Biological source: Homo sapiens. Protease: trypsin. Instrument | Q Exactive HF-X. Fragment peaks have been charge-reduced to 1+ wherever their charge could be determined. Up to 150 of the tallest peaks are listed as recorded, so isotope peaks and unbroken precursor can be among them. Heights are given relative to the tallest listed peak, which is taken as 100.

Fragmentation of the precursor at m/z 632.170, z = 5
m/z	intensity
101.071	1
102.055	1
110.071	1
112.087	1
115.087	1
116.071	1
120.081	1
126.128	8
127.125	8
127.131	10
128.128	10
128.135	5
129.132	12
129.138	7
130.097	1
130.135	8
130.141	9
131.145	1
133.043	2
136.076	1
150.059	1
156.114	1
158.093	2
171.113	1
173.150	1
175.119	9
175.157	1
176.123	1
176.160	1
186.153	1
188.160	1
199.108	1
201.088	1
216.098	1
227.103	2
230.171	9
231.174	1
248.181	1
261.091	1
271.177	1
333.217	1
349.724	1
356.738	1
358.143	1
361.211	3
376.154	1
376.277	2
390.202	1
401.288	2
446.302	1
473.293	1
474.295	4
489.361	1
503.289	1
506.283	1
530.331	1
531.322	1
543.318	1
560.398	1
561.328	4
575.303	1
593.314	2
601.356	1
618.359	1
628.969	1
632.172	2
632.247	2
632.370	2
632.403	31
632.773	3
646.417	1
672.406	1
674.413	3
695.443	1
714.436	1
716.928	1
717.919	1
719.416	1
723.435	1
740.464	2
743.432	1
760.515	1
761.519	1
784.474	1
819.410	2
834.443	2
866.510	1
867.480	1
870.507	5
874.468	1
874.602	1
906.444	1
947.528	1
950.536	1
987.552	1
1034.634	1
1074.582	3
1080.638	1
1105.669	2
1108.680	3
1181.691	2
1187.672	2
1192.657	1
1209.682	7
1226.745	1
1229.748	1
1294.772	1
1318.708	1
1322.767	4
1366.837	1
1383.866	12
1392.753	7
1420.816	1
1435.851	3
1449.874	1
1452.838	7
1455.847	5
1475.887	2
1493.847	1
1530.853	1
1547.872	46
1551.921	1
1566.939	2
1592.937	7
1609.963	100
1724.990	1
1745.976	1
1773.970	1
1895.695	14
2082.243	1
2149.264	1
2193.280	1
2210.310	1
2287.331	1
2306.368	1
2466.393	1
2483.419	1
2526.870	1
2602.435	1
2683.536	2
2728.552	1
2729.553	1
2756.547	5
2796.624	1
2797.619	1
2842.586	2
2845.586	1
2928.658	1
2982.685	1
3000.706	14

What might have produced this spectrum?
(+229.16)-MISLC(+57.02)LQK(+229.16)DPEK(+229.16)RPTAAELLR
How sure: very strong, 99%
Not ruled out: -

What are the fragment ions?
ion	m/z
y1	175.119
y3	401.288
y4	530.331
y6	672.406
y8	870.507
y10	1383.866
y12	1609.963
y13	1724.990
y14	2082.243
y15	2210.310
y17	2483.419
y19	2683.536
y20	2796.624
b1	361.211
b2	474.295
b3	561.328
b4	674.413
b5	834.443
b6	947.528
b8(2+)	716.928
b9	1547.872
b11	1773.970
b13	2287.331
b18	2756.547
y1-NH3	158.093
y2-NH3	271.177
y10-NH3	1366.837
y12-NH3	1592.937
y15-NH3	2193.280
y16-NH3	2306.368
y17-NH3	2466.393
b3-H2O	543.318
b9-NH3	1530.853
a1	333.217
a2	446.302
a4	646.417
a11	1745.976
a18	2728.552
precursor(5+)	632.172
int PT-CO	171.113
int PT	199.108
int AE	201.088
int PE	227.103
int K(+229.16)D	473.293
int QK(+229.16)D	601.356
int LQK(+229.16)D	714.436
int PEK(+229.16)R	740.464
Imm-Q	101.071
Imm-E	102.055
Imm-R-NH3	112.087
Imm-C(cam)	133.043
cleaved tag	230.171
reporter	126.128
reporter	127.125
reporter	127.131
reporter	128.128
reporter	128.135
reporter	129.132
reporter	129.138
reporter	130.135
reporter	130.141
reporter	131.145
y1 isotope	176.123
cleaved tag isotope	231.174
precursor(5+) isotope	632.370
a18 isotope	2729.553
y20 isotope	2797.619

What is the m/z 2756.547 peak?
That's b18 at m/z 2756.547, in other words the first 18 residues (MISLCLQKDPEKRPTAAE), charge 1+.

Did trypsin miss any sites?
It contains 2, located after K8 and K12.